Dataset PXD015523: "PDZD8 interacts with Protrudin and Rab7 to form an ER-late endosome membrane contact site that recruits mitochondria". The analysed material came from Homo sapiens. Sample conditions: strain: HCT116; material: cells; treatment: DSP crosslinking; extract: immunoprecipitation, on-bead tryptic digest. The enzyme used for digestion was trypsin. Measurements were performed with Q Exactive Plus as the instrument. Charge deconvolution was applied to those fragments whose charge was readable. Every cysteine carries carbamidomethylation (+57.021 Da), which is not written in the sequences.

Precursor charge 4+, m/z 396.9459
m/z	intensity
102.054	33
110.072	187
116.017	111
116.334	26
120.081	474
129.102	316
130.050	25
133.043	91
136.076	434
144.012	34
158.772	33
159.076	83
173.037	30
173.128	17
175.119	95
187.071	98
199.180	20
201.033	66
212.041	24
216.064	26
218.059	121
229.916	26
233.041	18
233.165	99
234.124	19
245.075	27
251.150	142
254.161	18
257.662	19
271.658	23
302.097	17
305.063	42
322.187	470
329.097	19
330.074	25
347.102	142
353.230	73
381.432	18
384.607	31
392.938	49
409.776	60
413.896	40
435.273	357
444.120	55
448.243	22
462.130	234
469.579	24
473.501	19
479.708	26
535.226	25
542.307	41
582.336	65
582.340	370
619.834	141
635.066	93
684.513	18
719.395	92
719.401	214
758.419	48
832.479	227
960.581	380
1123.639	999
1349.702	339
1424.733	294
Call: CGEDYKLHFIFR [near certain, 99%]
Elemental formula: C73H105N19O19S; Theoretical neutral mass: 1583.7555 Da; Mass error: -0.6 ppm; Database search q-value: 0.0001; Measured neutral mass: 1583.754 Da; Order not fixed by the main ion series: none
Assignments:
- 102.054: imm. E
- 110.072: imm. H
- 120.081: imm. F
- 133.043: a1
- 136.076: imm. Y
- 159.076: int. GE-CO
- 175.119: y1
- 187.071: int. GE
- 218.059: b2
- 245.075: int. ED
- 251.150: int. LH
- 302.097: int. GED
- 322.187: y2
- 347.102: b3
- 435.273: y3
- 444.120: b4-H2O
- 462.130: b4
- 542.307: int. YKLH
- 582.340: y4
- 619.834: y9++
- 719.401: y5
- 832.479: y6
- 960.581: y7
- 1123.639: y8
- 1349.702: y10-H2O
- 1424.733: y11